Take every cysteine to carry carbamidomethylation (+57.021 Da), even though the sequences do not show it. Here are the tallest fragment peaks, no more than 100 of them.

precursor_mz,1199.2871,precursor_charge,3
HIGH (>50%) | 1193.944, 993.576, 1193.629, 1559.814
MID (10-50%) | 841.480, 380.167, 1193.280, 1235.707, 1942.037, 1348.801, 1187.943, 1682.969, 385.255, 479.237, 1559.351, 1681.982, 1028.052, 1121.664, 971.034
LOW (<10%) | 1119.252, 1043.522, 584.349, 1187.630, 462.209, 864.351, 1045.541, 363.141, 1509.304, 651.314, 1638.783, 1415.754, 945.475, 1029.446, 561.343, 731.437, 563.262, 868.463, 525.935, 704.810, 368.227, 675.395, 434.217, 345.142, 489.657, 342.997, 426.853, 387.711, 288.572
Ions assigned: 363.141 (b3-NH3) | 368.227 (y3-NH3) | 380.167 (b3) | 385.255 (y3) | 462.209 (b4-NH3) | 479.237 (b4) | 561.343 (y10++) | 563.262 (b5-NH3) | 584.349 (y5) | 651.314 (b6) | 731.437 (y13++) | 841.480 (y15++) | 864.351 (b8-NH3) | 971.034 (y18++) | 993.576 (y9) | 1121.664 (y10) | 1193.280 (precursor-H2O+++) | 1193.629 (precursor-NH3+++) | 1235.707 (y11) | 1348.801 (y12) | 1415.754 (y26++) | 1638.783 (b15-NH3) | 1681.982 (y15)
Leading candidate: QNHVTADDFVQTSVIGSN(deam)GYILNKPALQAQPLR, probable, 90%
Intensity explained: 56%
From protein: Histone-lysine N-methyltransferase EHMT1 (EHMT1, Q9H9B1)
Location: 106-138
Precursor neutral mass: 3594.839 Da

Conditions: This sample is of Homo sapiens origin. Sample conditions: strain: K562; treatment: none (nuclear proteome); extract: nuclear extract, FASP digest; method: label-free, SAX fractionation; fraction: SAX pH 5. Proteolytic enzyme: trypsin. The method of fragmentation was HCD.